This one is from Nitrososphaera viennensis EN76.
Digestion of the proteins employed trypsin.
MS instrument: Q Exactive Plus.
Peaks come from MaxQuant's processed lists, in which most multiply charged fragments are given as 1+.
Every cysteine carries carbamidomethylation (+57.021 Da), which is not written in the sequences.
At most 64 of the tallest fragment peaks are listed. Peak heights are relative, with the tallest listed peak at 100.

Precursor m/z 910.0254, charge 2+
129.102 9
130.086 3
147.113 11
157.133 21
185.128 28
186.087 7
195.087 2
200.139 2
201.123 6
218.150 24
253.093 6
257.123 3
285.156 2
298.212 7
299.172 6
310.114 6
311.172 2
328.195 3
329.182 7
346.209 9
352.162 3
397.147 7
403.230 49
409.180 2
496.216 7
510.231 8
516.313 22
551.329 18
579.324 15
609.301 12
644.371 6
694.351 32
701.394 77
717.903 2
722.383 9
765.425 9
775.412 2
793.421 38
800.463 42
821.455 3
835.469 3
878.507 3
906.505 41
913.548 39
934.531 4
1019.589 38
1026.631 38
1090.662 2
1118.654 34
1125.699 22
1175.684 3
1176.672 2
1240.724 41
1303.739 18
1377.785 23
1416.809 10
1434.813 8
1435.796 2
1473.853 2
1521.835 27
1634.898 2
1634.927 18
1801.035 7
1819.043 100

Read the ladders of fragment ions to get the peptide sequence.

The precursor is at m/z 910.0254, its charge is 2+, and its neutral mass is 1818.036 Da.

Reading from the C-terminal end, the y series starts at water plus a proton (19.018):
y1 147.113: +128.095 = K
y2 218.150: +71.037 = A
y3 346.209: +128.059 = Q
y4 403.230: +57.021 = G
y5 516.313: +113.083 = L/I
y6 644.371: +128.058 = Q
y7 701.394: +57.023 = G
y8 800.463: +99.069 = V
y9 913.548: +113.085 = L/I
y10 1026.631: +113.083 = L/I
y11 1125.699: +99.068 = V
y12 1240.724: +115.025 = D
y13 1377.785: +137.061 = H
y14 1434.813: +57.028 = G
y15 1521.835: +87.022 = S
y16 1634.927: +113.092 = L/I
From the final y ion to the whole peptide (MH+): 184.12 = possibly A + L/I

The b-ion series, read from the N-terminus, with a start of 1.007 (one proton):
b2 185.128: +184.121 = possibly A + L/I
b3 298.212: +113.084 = L/I
b? 579.324: +281.112 = a gap, left open
b? 694.351: +115.027 = D
b? 793.421: +99.070 = V
b? 906.505: +113.084 = L/I
b? 1019.589: +113.084 = L/I
b? 1118.654: +99.065 = V
b? 1175.684: +57.030 = G
b? 1303.739: +128.055 = Q
b? 1416.809: +113.070 = L/I

These steps get as far as [184.121 Da]LSGHDVLLVGQLGQAK, leaving the gaps open. L is written for L/I.

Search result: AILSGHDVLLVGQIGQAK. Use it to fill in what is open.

Gap 184.121 -> AI (184.121)
Its calculated mass is 1818.036 Da, and the precursor gives 1818.036.

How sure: 0.99
Peaks accounted for:
  129.102 y1-H2O
  130.086 y1-NH3
  147.113 y1
  157.133 a2
  185.128 b2
  186.087 internal-GQ
  195.087 internal-GH
  200.139 y2-H2O
  201.123 y2-NH3
  218.150 y2
  253.093 internal-HD
  257.123 internal-GQA
  285.156 internal-VGQ
  298.212 b3
  299.172 internal-GQI
  310.114 internal-GHD
  328.195 y3-H2O
  329.182 y3-NH3
  346.209 y3
  352.162 internal-HDV
  397.147 internal-SGHD
  403.230 y4
  409.180 internal-GHDV
  516.313 y5
  551.329 a6
  579.324 b6
  644.371 y6
  694.351 b7
  701.394 y7
  717.903 y14++
  765.425 a8
  775.412 b8-H2O
  793.421 b8
  800.463 y8
  878.507 a9
  906.505 b9
  913.548 y9
  1019.589 b10
  1026.631 y10
  1090.662 a11
  1118.654 b11
  1125.699 y11
  1175.684 b12
  1240.724 y12
  1303.739 b13
  1377.785 y13
  1416.809 b14
  1434.813 y14
  1473.853 b15
  1521.835 y15
  1634.927 y16
  1819.043 prec